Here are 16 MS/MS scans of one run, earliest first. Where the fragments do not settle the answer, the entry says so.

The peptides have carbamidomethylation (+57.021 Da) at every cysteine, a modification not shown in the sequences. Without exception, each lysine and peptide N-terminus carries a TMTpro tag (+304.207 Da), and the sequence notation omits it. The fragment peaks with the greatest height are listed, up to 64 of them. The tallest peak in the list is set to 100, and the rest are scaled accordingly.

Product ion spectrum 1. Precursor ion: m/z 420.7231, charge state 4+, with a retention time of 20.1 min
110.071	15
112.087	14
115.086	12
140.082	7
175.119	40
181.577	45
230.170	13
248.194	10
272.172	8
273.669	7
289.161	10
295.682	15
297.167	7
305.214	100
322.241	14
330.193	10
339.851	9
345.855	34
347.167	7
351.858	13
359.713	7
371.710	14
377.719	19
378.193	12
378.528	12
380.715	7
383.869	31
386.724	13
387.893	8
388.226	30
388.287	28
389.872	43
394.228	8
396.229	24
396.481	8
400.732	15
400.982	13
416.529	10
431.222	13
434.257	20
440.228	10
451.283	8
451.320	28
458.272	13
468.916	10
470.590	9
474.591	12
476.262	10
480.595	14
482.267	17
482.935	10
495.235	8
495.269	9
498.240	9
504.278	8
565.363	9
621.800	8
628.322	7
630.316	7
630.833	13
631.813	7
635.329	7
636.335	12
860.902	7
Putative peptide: ERS[+79.9663]SDRNK (75%) or ERSS[+79.9663]DRNK (10%)
Protein match: RNA-binding protein 25 (Rbm25, B2RY56)
Measured neutral mass: 1678.863 Da
Interpreted peaks (first sequence):
- R-NH3 immonium, 112.087
- b2 2+, 295.682
- whole tag, 305.214
- b3-H3PO4 2+, 330.193
- parent-H3PO4 4+, 396.229
- parent-H3PO4 4+ isotope, 396.481
- b5-H3PO4 2+, 431.222
- b1, 434.257
- y1, 451.320
- y2, 565.363

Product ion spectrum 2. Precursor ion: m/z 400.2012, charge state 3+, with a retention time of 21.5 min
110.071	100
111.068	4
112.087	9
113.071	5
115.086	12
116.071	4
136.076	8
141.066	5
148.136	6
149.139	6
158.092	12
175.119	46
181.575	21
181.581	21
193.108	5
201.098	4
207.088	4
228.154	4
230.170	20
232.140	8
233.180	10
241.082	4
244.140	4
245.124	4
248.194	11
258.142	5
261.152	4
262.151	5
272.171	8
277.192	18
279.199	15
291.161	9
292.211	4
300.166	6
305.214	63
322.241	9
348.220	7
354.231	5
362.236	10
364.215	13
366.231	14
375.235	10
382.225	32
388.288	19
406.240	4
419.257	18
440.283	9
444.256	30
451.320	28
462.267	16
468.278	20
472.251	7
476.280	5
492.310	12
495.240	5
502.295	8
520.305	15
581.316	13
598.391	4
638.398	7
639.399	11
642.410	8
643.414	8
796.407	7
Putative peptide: GGTHS[+79.9663]LSR (95%)
Protein match: Transmembrane protein 184B (Tmem184b, Q8BG09)
Measured neutral mass: 1197.582 Da
Interpreted peaks:
- H immonium, 110.071
- R-NH3 immonium, 112.087
- y1-NH3, 158.092
- y1, 175.119
- y2-H2O, 244.140
- y2-NH3, 245.124
- y2, 262.151
- y5-H3PO4 2+, 291.161
- whole tag, 305.214
- b1, 362.236
- y3, 375.235
- b2, 419.257
- y4-H3PO4, 444.256
- a3, 492.310
- b3-H2O, 502.295
- b3, 520.305
- y5-H3PO4, 581.316

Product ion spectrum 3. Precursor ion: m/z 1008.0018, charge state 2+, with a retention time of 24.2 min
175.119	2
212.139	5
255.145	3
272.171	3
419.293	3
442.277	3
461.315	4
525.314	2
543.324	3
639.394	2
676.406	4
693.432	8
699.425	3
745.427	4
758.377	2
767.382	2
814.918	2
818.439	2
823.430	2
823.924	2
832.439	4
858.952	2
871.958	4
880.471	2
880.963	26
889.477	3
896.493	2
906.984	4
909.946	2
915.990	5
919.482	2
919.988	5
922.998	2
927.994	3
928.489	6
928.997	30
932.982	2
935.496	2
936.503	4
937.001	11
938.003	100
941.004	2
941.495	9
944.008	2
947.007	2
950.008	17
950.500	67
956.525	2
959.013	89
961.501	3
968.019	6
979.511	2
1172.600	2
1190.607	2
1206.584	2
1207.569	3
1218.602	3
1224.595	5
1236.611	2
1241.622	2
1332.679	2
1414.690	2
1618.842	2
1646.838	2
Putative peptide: RTNS[+79.9663]SEQERTGLPR (90%) or RTNSS[+79.9663]EQERTGLPR (5%)
Protein match: WD repeat-containing protein 37 (Wdr37, Q8CBE3)
Measured neutral mass: 2013.989 Da
Interpreted peaks (first sequence):
- y1, 175.119
- y2-NH3, 255.145
- y2, 272.171
- y4, 442.277
- b1, 461.315
- y5-H2O, 525.314
- y5, 543.324
- b3, 676.406
- y6, 699.425
- b4-H3PO4, 745.427
- b12-H3PO4 2+, 823.430
- b13-H3PO4 2+, 871.958
- y8, 956.525
- parent-H3PO4 2+, 959.013
- b6-H3PO4, 961.501
- y10, 1172.600
- b8-H3PO4, 1218.602
- y11-H3PO4, 1241.622

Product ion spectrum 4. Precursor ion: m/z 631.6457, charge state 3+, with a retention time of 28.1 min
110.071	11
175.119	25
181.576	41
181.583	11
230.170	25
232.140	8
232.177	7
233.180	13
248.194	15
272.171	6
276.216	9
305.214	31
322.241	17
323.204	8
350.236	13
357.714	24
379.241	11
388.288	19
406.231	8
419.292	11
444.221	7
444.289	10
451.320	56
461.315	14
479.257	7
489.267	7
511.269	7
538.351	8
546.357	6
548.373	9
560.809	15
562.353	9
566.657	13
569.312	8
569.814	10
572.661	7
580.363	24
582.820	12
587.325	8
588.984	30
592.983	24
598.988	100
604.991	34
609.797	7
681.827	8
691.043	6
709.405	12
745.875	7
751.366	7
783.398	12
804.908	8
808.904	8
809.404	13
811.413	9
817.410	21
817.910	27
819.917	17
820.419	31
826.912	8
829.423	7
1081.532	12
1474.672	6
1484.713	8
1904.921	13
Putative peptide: RPSS[+79.9663]GGEEEEK (95%)
Protein match: Cell cycle and apoptosis regulator protein 2 (Ccar2, Q8VDP4)
Measured neutral mass: 1891.915 Da
Interpreted peaks:
- whole tag, 305.214
- b3 2+, 323.204
- b4-H3PO4 2+, 357.714
- y1, 451.320
- b1, 461.315
- b7-H3PO4 2+, 479.257
- y2-H2O, 562.353
- y2, 580.363
- parent-H3PO4 3+, 598.988
- y3, 709.405
- y7, 1081.532

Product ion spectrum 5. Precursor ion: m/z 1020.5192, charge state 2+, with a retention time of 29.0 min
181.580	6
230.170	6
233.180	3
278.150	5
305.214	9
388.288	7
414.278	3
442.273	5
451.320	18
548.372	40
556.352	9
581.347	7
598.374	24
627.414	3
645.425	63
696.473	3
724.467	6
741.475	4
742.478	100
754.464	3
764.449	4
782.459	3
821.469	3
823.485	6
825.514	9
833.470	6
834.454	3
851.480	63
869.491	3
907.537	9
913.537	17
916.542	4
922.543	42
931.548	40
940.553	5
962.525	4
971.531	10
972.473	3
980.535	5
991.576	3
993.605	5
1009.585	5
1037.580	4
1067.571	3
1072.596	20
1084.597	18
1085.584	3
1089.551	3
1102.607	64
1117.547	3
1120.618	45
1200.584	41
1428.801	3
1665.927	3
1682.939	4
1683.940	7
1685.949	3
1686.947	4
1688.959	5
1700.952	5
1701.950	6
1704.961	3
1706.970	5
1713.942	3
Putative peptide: HRPSS[+79.9663]PAT[+79.9663]PPPK (95%)
Protein match: Serine/arginine repetitive matrix protein 1 (Srrm1, Q52KI8)
Measured neutral mass: 2039.024 Da
Interpreted peaks:
- whole tag, 305.214
- a1, 414.278
- b1, 442.273
- y1, 451.320
- y2, 548.372
- b2-NH3, 581.347
- b2, 598.374
- y3-H2O, 627.414
- y3, 645.425
- y4-H2O, 724.467
- y4, 742.478
- a4, 754.464
- b4-H2O, 764.449
- b4, 782.459
- y5-H3PO4, 825.514
- b5-H3PO4, 851.480
- parent-H3PO4 2+, 971.531
- y7-H3PO4, 993.605
- a7, 1089.551
- b7, 1117.547
- b8-H3PO4, 1200.584

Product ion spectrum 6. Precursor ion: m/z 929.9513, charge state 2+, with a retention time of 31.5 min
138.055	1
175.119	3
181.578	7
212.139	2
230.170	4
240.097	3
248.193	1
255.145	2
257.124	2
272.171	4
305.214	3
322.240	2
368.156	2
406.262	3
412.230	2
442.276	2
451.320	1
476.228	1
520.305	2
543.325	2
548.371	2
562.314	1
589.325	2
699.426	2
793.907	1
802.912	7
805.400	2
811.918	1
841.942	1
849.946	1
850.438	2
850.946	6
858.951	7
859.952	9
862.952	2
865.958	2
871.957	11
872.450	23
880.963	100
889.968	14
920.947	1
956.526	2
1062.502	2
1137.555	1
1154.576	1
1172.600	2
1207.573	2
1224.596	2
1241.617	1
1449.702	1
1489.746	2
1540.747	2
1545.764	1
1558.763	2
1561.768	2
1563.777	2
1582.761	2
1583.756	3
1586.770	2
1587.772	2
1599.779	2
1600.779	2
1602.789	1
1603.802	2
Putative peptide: TNS[+79.9663]SEQERTGLPR (90%) or TNSS[+79.9663]EQERTGLPR (10%)
Protein match: WD repeat-containing protein 37 (Wdr37, Q8CBE3)
Measured neutral mass: 1857.888 Da
Interpreted peaks (first sequence):
- y1, 175.119
- y2-NH3, 255.145
- y2, 272.171
- whole tag, 305.214
- b1, 406.262
- y4, 442.276
- b2, 520.305
- y5, 543.325
- b3-H3PO4, 589.325
- y6, 699.426
- b12-H3PO4 2+, 793.907
- b5-H3PO4, 805.400
- parent-H3PO4 2+, 880.963
- parent-H2O 2+, 920.947
- y8, 956.526
- b7-H3PO4, 1062.502
- y10, 1172.600
- y11-H3PO4, 1241.617
- b11-H3PO4, 1489.746

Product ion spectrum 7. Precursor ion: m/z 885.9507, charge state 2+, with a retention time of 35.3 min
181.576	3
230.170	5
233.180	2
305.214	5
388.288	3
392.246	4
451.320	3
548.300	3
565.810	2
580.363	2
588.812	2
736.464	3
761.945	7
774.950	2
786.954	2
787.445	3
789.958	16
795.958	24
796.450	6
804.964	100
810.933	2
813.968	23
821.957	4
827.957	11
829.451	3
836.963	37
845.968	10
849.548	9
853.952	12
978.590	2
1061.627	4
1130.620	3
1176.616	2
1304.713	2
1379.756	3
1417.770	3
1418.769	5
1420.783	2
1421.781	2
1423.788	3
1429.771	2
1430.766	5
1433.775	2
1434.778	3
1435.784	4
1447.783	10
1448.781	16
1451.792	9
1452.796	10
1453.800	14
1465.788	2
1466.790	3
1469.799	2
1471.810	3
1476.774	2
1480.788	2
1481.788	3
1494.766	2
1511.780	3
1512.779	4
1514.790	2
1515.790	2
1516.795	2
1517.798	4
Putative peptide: SS[+79.9663]SM[+15.9949]EIREK (55%) or SSS[+79.9663]M[+15.9949]EIREK (30%)
Protein match: Guanine nucleotide exchange factor for Rab-3A (Rab3il1, Q8VDV3)
Measured neutral mass: 1769.887 Da
Interpreted peaks (first sequence):
- whole tag, 305.214
- b1, 392.246
- y1, 451.320
- b3-H3PO4, 548.300
- y2, 580.363
- y3, 736.464
- parent-H3PO4 2+, 836.963
- y4, 849.548
- parent-CH4SO 2+, 853.952
- y5, 978.590
- y6-CH4SO, 1061.627

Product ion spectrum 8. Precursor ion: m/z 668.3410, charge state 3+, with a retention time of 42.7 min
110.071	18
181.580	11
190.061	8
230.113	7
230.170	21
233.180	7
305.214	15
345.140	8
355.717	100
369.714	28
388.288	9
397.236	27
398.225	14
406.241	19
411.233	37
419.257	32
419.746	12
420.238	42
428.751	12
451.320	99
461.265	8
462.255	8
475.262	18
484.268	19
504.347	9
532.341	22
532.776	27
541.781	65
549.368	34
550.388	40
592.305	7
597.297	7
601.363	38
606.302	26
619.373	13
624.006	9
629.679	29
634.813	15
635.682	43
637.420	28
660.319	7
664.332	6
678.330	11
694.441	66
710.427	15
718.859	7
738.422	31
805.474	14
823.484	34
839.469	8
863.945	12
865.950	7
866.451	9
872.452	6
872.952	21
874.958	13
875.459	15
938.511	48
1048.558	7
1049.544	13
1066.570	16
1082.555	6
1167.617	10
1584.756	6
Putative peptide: NLS[+79.9663]HTQDEGSVK (99%)
Protein match: Uveal autoantigen with coiled-coil domains and ankyrin repeats (Uaca, Q8CGB3)
Measured neutral mass: 2002.001 Da
Interpreted peaks:
- H immonium, 110.071
- int. TQ, 230.113
- whole tag, 305.214
- int. TQD, 345.140
- b4-H3PO4 2+, 369.714
- b1, 419.257
- b5-H3PO4 2+, 420.238
- y1, 451.320
- b6-H3PO4 2+, 484.268
- a2, 504.347
- b2, 532.341
- b7-H3PO4 2+, 541.781
- y2, 550.388
- b3-H3PO4, 601.363
- b8-H3PO4 2+, 606.302
- b9-H3PO4 2+, 634.813
- parent-H3PO4 3+, 635.682
- y3, 637.420
- b10-H3PO4 2+, 678.330
- y4, 694.441
- b4-H3PO4, 738.422
- y5-H2O, 805.474
- y5, 823.484
- b5-H3PO4, 839.469
- y6, 938.511
- y7-H2O, 1048.558
- y7-NH3, 1049.544
- y7, 1066.570
- b7-H3PO4, 1082.555
- y8, 1167.617
- y11, 1584.756

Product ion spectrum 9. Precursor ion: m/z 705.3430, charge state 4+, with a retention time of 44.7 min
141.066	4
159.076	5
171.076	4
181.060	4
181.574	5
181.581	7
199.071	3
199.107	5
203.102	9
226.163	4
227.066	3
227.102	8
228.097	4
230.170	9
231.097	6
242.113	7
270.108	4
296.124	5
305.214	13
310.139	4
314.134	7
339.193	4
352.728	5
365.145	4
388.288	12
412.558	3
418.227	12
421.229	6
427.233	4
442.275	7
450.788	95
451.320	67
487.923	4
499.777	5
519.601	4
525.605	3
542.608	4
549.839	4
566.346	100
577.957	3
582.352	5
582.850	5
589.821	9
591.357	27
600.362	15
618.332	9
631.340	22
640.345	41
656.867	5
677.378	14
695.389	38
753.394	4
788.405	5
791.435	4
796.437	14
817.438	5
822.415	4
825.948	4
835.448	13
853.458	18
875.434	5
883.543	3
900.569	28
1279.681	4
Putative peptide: RSRLT[+79.9663]PTT[+79.9663]PESSSTGTEDK (65%) or RSRLT[+79.9663]PT[+79.9663]TPESSSTGTEDK (25%)
Protein match: Sequestosome-1 (Sqstm1, Q64337)
Measured neutral mass: 2817.343 Da
Interpreted peaks (first sequence):
- int. TG-H2O, 141.066
- int. TG, 159.076
- int. PT, 199.107
- int. TE-CO, 203.102
- y1 2+, 226.163
- int. PE, 227.102
- int. TE, 231.097
- int. PES-H2O, 296.124
- whole tag, 305.214
- int. PES, 314.134
- y3-H2O 2+, 339.193
- b3 2+, 352.728
- y5-H2O 2+, 418.227
- y5 2+, 427.233
- b5-H3PO4 2+, 450.788
- y1, 451.320
- b5 2+, 499.777
- b7-H3PO4 2+, 549.839
- y2, 566.346
- b7-H2O 2+, 589.821
- b8-H3PO4 2+, 640.345
- y3-H2O, 677.378
- y3, 695.389
- b10-H3PO4 2+, 753.394
- y4, 796.437
- y5-H2O, 835.448
- y5, 853.458
- b5-H3PO4, 900.569
- b8-H3PO4, 1279.681

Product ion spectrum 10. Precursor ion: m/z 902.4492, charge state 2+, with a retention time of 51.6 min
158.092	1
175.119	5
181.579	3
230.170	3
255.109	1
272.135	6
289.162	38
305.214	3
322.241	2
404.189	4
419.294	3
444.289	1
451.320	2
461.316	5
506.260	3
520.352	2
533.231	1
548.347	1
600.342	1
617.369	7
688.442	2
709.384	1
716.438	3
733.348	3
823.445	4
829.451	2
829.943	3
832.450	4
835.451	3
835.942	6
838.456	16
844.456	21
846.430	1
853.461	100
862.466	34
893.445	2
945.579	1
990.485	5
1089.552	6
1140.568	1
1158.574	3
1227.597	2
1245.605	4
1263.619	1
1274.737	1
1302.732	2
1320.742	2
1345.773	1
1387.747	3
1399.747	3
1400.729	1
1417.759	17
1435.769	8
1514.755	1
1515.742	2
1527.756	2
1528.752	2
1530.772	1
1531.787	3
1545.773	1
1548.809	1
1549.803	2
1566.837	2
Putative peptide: RSS[+79.9663]VSGISLEDNR (95%)
Protein match: PDZ and LIM domain protein 4 (Pdlim4, P70271)
Measured neutral mass: 1802.884 Da
Interpreted peaks:
- y1-NH3, 158.092
- y1, 175.119
- y2-NH3, 272.135
- y2, 289.162
- whole tag, 305.214
- y3, 404.189
- b1, 461.316
- a2, 520.352
- y4, 533.231
- b2, 548.347
- b3-H3PO4, 617.369
- b11-H3PO4 2+, 709.384
- b4-H3PO4, 716.438
- y6, 733.348
- y7, 846.430
- parent-H3PO4 2+, 853.461
- parent-H2O 2+, 893.445
- y9, 990.485
- y10, 1089.552
- b8-H2O, 1140.568
- b8, 1158.574
- y12-H3PO4, 1245.605
- b10-H3PO4, 1302.732
- b11-H3PO4, 1417.759
- b11, 1515.742

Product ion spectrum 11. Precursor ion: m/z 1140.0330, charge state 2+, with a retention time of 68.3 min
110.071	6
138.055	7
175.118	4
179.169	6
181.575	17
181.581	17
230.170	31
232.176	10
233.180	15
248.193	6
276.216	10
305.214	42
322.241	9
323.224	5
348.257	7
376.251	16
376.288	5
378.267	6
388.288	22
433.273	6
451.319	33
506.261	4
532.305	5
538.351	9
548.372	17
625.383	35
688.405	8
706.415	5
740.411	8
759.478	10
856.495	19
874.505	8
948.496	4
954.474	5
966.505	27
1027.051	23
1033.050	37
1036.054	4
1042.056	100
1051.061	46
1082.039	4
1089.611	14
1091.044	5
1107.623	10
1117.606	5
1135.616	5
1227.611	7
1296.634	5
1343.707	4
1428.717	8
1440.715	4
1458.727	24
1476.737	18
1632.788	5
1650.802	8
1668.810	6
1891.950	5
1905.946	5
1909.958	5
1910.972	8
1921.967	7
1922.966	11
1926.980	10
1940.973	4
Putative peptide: ASS[+79.9663]RVS[+79.9663]GGFPEDSSK (60%) or AS[+79.9663]SRVS[+79.9663]GGFPEDSSK (35%)
Protein match: Syntaxin-7 (Stx7, O70439)
Measured neutral mass: 2278.051 Da
Interpreted peaks (first sequence):
- whole tag, 305.214
- a1, 348.257
- b1, 376.251
- y1, 451.319
- b3-H3PO4, 532.305
- y2, 538.351
- y3, 625.383
- b4-H3PO4, 688.405
- y4, 740.411
- y6-H2O, 948.496
- b6-H3PO4, 954.474
- y6, 966.505
- parent-H3PO4 2+, 1091.044
- y9, 1227.611
- y10-H3PO4, 1296.634

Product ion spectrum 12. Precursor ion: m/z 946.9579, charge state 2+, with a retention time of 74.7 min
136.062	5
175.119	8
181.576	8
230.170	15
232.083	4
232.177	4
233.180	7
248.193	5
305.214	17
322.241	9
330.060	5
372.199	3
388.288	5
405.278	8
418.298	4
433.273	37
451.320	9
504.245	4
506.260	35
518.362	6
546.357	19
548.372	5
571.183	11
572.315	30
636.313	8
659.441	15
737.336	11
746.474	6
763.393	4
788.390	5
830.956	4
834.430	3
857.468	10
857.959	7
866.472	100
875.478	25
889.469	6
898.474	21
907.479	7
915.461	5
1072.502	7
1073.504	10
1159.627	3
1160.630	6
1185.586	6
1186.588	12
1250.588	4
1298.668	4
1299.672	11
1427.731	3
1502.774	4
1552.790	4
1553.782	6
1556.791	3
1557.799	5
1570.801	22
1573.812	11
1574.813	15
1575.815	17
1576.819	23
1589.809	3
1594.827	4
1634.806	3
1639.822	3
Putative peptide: QILSQS[+79.9663]TDSLNM[+15.9949]R (65%) or QILSQST[+79.9663]DSLNM[+15.9949]R (25%)
Protein match: Rho guanine nucleotide exchange factor 2 (Arhgef2, Q60875)
Measured neutral mass: 1891.901 Da
Interpreted peaks (first sequence):
- y1, 175.119
- whole tag, 305.214
- y3-CH4SO, 372.199
- a1, 405.278
- b1, 433.273
- a2, 518.362
- b2, 546.357
- y5-CH4SO, 572.315
- y5, 636.313
- b3, 659.441
- b4, 746.474
- y7-CH4SO, 788.390
- b8-H3PO4, 1159.627

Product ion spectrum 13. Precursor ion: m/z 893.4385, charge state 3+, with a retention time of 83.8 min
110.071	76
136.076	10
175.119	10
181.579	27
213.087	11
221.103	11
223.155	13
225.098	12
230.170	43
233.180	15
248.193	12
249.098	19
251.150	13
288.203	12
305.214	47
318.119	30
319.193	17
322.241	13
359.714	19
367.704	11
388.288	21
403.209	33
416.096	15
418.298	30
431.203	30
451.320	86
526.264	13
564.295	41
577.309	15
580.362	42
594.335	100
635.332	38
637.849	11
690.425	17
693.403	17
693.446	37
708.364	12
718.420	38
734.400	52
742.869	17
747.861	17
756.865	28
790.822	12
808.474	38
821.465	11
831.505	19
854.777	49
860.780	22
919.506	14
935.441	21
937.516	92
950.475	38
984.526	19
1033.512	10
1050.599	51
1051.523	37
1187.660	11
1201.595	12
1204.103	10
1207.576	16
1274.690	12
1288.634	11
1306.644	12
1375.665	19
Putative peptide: GSDAVSETSS[+79.9663]VSHIEDLEK (80%) or GSDAVSETS[+79.9663]SVSHIEDLEK (15%)
Protein match: Pyridoxal-dependent decarboxylase domain-containing protein 1 (Pdxdc1, Q99K01)
Measured neutral mass: 2677.294 Da
Interpreted peaks (first sequence):
- H immonium, 110.071
- int. HI-CO, 223.155
- int. SH, 225.098
- int. HI, 251.150
- whole tag, 305.214
- y1, 451.320
- b3, 564.295
- y2, 580.362
- y7 2+, 594.335
- b4, 635.332
- y8 2+, 637.849
- y3, 693.446
- b5, 734.400
- y4, 808.474
- parent-H3PO4 3+, 860.780
- y5-H2O, 919.506
- y5, 937.516
- b7, 950.475
- b8-H2O, 1033.512
- y6, 1050.599
- b8, 1051.523
- y7, 1187.660
- b10-H3PO4, 1207.576
- y8, 1274.690
- b11-H3PO4, 1306.644

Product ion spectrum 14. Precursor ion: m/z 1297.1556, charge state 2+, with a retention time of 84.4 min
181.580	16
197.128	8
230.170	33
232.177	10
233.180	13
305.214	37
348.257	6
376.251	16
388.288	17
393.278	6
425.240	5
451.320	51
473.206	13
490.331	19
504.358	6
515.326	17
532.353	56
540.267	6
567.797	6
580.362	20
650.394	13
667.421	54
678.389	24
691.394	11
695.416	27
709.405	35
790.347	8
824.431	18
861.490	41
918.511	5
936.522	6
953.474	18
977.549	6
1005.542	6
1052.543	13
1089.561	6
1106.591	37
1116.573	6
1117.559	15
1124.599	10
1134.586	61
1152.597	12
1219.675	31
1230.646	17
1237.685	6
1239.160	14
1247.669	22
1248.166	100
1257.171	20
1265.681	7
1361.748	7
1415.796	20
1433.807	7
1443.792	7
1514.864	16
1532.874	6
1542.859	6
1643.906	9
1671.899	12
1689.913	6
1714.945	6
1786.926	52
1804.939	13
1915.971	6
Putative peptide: ARYPSGS[+79.9663]EIPVVEDEEK (90%) or ARYPS[+79.9663]GSEIPVVEDEEK (10%)
Measured neutral mass: 2592.297 Da
Interpreted peaks (first sequence):
- int. PV, 197.128
- whole tag, 305.214
- a1, 348.257
- b1, 376.251
- int. PVVE, 425.240
- y1, 451.320
- a2, 504.358
- b2-NH3, 515.326
- b2, 532.353
- int. PVVED, 540.267
- b8-H3PO4 2+, 567.797
- y2, 580.362
- a3, 667.421
- b3-NH3, 678.389
- y3-H2O, 691.394
- b3, 695.416
- y3, 709.405
- y4, 824.431
- b5-H2O, 861.490
- b6-H2O, 918.511
- b6, 936.522
- y5, 953.474
- b7-H3PO4, 1005.542
- y6, 1052.543
- b8-H3PO4, 1134.586
- y8-H2O, 1230.646
- b9-H3PO4, 1247.669
- parent-H3PO4 2+, 1248.166
- y9, 1361.748
- b11-H3PO4, 1443.792
- b12-H3PO4, 1542.859
- b13-H3PO4, 1671.899
- b14-H3PO4, 1786.926
- b15-H3PO4, 1915.971

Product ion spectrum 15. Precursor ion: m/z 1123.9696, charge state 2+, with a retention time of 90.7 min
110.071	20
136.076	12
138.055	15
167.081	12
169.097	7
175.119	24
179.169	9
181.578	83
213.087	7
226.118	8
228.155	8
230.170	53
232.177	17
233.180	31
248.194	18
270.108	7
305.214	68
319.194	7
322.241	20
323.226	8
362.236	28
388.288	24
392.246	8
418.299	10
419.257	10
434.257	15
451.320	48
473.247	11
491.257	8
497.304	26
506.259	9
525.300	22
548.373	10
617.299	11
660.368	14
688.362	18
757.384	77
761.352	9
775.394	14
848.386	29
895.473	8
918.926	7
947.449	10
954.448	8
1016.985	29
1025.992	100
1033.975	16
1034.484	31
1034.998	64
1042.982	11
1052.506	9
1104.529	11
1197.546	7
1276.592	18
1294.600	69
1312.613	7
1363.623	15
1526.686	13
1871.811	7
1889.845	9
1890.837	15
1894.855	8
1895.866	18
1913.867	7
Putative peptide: GYYS[+79.9663]PYSVSGSGS[+79.9663]TAGSR (50%) or GYYS[+79.9663]PYSVSGSGSTAGS[+79.9663]R (30%) or GYYS[+79.9663]PYSVSGSGST[+79.9663]AGSR (10%) or GYYS[+79.9663]PYSVSGS[+79.9663]GSTAGSR (5%)
Protein match: Plectin (Plec, Q9QXS1)
Measured neutral mass: 2245.925 Da
Interpreted peaks (first sequence):
- Y immonium, 136.076
- y1, 175.119
- whole tag, 305.214
- b1, 362.236
- y5-H2O, 473.247
- y5, 491.257
- a2, 497.304
- b2, 525.300
- y7-H3PO4, 617.299
- a3, 660.368
- b3, 688.362
- b4-H3PO4, 757.384
- y9-H3PO4, 761.352
- y10-H3PO4, 848.386
- y11-H3PO4, 947.449
- y12-H3PO4, 1034.484
- b7-H3PO4, 1104.529
- y13-H3PO4, 1197.546
- y14-H3PO4, 1294.600

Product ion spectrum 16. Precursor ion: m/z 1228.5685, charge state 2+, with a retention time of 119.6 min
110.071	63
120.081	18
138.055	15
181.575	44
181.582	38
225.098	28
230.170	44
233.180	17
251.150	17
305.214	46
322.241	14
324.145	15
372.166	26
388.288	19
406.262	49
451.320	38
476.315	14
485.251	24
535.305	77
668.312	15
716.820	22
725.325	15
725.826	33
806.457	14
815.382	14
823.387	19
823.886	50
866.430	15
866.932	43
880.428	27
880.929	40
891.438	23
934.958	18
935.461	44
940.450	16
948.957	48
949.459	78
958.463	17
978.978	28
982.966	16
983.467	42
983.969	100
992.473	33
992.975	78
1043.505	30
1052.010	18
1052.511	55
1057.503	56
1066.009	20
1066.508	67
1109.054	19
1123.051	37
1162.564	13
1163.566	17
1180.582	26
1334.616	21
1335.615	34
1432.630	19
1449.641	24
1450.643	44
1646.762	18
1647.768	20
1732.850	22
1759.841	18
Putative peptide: TEPSGDRDGDDLT[+79.9663]LHSFLP (75%) or TEPSGDRDGDDLTLHS[+79.9663]FLP (15%)
Protein match: P-selectin glycoprotein ligand 1 (Selplg, Q62170)
Measured neutral mass: 2455.122 Da
Interpreted peaks (first sequence):
- H immonium, 110.071
- F immonium, 120.081
- whole tag, 305.214
- b1, 406.262
- b2, 535.305
- b11 2+, 725.325
- b13-H3PO4 2+, 823.387
- b6, 891.438
- b8, 1162.564
- b8 isotope, 1163.566
- b10, 1334.616
- b10 isotope, 1335.615
- b11, 1449.641

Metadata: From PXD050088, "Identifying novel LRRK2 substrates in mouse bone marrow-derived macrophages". Taxon: Mus musculus. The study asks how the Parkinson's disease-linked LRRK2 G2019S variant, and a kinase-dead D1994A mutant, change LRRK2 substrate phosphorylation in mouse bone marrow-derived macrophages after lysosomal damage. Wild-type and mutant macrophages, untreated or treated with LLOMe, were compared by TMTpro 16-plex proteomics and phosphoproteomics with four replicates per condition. The sample: material: bone marrow-derived macrophages. Digestion: trypsin. Setup: Orbitrap Eclipse, HCD.